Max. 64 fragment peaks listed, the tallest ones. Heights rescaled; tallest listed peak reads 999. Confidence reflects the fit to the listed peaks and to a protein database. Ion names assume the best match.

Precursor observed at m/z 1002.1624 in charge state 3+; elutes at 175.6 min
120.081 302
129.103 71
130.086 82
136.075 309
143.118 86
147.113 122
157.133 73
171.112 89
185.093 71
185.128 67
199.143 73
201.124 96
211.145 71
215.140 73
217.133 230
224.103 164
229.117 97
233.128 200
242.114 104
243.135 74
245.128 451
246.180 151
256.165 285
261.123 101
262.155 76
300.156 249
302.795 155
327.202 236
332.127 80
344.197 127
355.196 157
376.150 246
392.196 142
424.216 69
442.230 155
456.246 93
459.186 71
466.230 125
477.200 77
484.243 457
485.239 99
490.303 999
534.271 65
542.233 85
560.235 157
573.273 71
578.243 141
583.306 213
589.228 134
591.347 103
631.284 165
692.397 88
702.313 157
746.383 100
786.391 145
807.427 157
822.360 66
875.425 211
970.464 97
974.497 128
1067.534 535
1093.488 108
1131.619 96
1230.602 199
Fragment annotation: y1 +K at 147.113, y2 +V at 246.180, y4 +PF at 490.303, y5 +T at 591.347, y6 +T at 692.397, y7 +D at 807.427, y9 +PY at 1067.534, y9 2+ at 534.271, y10 +Y at 1230.602, b3 +AAL at 256.165, b4 +A at 327.202, b5 +D at 442.230, b6 +M at 573.273, b7 +E at 702.313, b10 +PFF at 1093.488, y1-H2O at 129.103, y1-NH3 at 130.086, b5-H2O at 424.216, internal GL-CO at 143.118, internal AL-CO at 157.133, internal GL at 171.112, internal PS at 185.093, internal AL at 185.128, internal VV at 199.143, internal EV-CO at 201.124, internal LE-CO at 215.140, internal PF-CO at 217.133, internal PSG-H2O at 224.103, internal EV at 229.117, internal YP-CO at 233.128, internal PSG at 242.114, internal LE at 243.135, internal PF at 245.128, internal YP at 261.123, internal LAD at 300.156, internal PFV at 344.197, internal PSGL at 355.196, internal PYD at 376.150, internal PFF at 392.196, internal PYDT at 477.200, internal PYDTT at 578.243, internal PSGLEV at 583.306, immonium F at 120.081, immonium Y at 136.075
Shortlist:
#1 AALADMEPFFPSGLEVVYPYDTTPFVK, probability 0.99
Mods: none
Calculated mass: 3003.4616 Da
Precursor error: +1.3 ppm
Explained intensity: 75%
Source protein: Efflux pump membrane transporter (acrB, B4EU69)
Position in protein: 308-334
Species: Proteus mirabilis
Order taken from the database: A1-L3, P8-F10, P11-V17, P19-Y20, P24-F25

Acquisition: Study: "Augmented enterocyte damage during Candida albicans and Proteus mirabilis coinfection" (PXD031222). Species listed for the study: Candida albicans and Proteus mirabilis HI4320. The sample: strain: HI4320; medium: KBM cell culture medium; treatment: none (unconditioned medium); time: 5 h. The sample was digested using trypsin. Instrument: Q Exactive HF.